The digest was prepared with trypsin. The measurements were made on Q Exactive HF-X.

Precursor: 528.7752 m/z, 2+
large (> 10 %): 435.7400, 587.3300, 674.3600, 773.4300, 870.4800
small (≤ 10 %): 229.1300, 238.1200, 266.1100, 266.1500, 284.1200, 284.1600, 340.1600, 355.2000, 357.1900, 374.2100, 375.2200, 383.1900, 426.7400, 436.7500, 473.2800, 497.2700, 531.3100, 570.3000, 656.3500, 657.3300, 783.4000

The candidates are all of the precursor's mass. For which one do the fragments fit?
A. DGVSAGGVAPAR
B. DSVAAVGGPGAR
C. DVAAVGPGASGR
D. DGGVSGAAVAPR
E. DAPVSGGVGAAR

E, that is, DAPVSGGVGAAR.

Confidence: 0.99
Ions assigned: 374.2100 [y4] | 473.2800 [y5] | 587.3300 [y7] | 674.3600 [y8] | 773.4300 [y9] | 870.4800 [y10] | 435.7400 [y10^2] | 284.1200 [b3] | 383.1900 [b4] | 229.1300 [y2-NH3] | 357.1900 [y4-NH3] | 570.3000 [y7-NH3] | 656.3500 [y8-H2O] | 657.3300 [y8-NH3] | 426.7400 [y10-H2O^2] | 266.1100 [b3-H2O] | 266.1500 [int PVS-H2O] | 284.1600 [int PVS] | 497.2700 [int PVSGGV]